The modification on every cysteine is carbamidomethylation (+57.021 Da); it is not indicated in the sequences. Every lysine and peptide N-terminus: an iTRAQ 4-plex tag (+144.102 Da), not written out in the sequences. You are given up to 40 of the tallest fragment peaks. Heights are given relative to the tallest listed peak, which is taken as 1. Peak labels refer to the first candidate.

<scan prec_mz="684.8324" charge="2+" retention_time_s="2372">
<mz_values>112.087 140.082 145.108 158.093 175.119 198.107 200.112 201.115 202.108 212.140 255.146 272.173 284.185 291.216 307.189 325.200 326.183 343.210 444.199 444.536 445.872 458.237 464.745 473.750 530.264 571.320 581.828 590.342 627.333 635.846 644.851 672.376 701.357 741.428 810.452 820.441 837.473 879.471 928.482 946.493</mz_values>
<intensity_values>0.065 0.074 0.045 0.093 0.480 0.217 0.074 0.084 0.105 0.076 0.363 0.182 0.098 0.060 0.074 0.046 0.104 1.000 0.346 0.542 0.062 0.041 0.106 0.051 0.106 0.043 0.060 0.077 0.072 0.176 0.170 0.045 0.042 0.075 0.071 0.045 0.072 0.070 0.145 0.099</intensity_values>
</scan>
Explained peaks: 175.119 y1, 272.173 y2, 343.210 y3, 458.237 y4, 571.320 y5, 741.428 y7, 158.093 y1-NH3, 255.146 y2-NH3, 325.200 y3-H2O, 326.183 y3-NH3, 810.452 y8-H3PO4, 530.264 b3-H3PO4, 928.482 b7-H3PO4, 464.745 b7-H3PO4++, 635.846 prec-H3PO4++, 112.087 immonium R-NH3, 145.108 cleaved tag
Leading candidate: RCS(ph)GLLDAPR [99%]
PTMs: phosphorylation on S3 | Molecular formula: C50[13C]3H94N18[15N]O19PS | Monoisotopic mass: 1367.6503 Da | Precursor mass error: -0.0 ppm | Backbone bonds with an ion: 6 of 9 | Protein's organism: Homo sapiens

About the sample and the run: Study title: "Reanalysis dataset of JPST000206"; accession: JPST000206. Derived from Homo sapiens. Quantitative phosphoproteomics comparing a metastatic clone of the colorectal cancer cell line HCT116 with its non-metastatic parent clone. The sample: strain: HCT116; material: cells; extract: IMAC phosphopeptide enrichment; itraq mix: metastatic clone (116, 117) and non-metastatic parent clone (114, 115). Cleavage enzyme: trypsin. Source instrument: LTQ Orbitrap Velos.